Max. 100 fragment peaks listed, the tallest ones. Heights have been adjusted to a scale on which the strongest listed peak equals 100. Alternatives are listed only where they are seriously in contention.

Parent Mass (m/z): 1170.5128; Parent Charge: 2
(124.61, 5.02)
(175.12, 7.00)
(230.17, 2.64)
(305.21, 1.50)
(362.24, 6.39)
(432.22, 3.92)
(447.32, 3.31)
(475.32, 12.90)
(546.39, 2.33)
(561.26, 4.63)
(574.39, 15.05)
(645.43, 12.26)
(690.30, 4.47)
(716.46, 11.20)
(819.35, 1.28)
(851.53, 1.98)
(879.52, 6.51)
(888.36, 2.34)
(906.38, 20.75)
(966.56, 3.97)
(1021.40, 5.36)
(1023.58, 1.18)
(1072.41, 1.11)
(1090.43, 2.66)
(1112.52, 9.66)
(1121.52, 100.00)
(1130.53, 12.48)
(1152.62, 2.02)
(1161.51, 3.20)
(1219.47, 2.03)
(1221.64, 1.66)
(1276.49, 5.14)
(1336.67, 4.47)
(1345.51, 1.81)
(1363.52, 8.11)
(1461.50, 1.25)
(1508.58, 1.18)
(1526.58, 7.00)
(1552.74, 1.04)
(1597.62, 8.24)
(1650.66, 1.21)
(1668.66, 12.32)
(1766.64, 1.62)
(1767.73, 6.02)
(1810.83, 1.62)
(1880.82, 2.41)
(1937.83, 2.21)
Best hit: [TMTpro]-GLVAAYSGES[Phospho]DSEEEQER
Match confidence: confident
Modified residues: a TMTpro tag on the N-terminus and phosphorylation on S10
Chemical formula: C87[13C]7H148N23[15N]2O42P
Calculated monoisotopic mass: 2339.0127 Da
Error: -0.7 ppm
Share of listed intensity explained: 89%
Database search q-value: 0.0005
Source protein: RNA-binding protein 10 (RBM10, P98175)
Residues: 727-744
Protein's organism: Homo sapiens
Order taken from the database: Q16-E17
What each peak is: [(175.12, "y1 +R"), (432.22, "y3 +QE"), (561.26, "y4 +E"), (690.30, "y5 +E"), (819.35, "y6 +E"), (906.38, "y7 +S"), (1021.40, "y8 +D"), (1461.50, "y12"), (1766.64, "y15 +AAY"), (362.24, "b1 +[TMTpro]-G"), (475.32, "b2 +L"), (574.39, "b3 +V"), (645.43, "b4 +A"), (716.46, "b5 +A"), (879.52, "b6 +Y"), (966.56, "b7 +S"), (1023.58, "b8 +G"), (1152.62, "b9 +E"), (888.36, "y7-H2O"), (1090.43, "y9-H3PO4"), (1219.47, "y10-H3PO4"), (1276.49, "y11-H3PO4"), (1363.52, "y12-H3PO4"), (1526.58, "y13-H3PO4"), (1597.62, "y14-H3PO4"), (1668.66, "y15-H3PO4"), (1767.73, "y16-H3PO4"), (1880.82, "y17-H3PO4"), (1221.64, "b10-H3PO4"), (1336.67, "b11-H3PO4"), (1552.74, "b13-H3PO4"), (1810.83, "b15-H3PO4"), (447.32, "a2"), (546.39, "a3"), (851.53, "a6"), (1121.52, "parent-H3PO4^2"), (1161.51, "parent-H2O^2"), (305.21, "tag ion")]

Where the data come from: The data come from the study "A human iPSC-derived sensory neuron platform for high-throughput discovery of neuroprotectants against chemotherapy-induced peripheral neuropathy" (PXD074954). The sample was sourced from Homo sapiens. Sample details: run type: fraction series; extract: Fe-NTA phosphopeptide enrichment; fraction: 23. Digest: trypsin. Instrument: Orbitrap Ascend, HCD.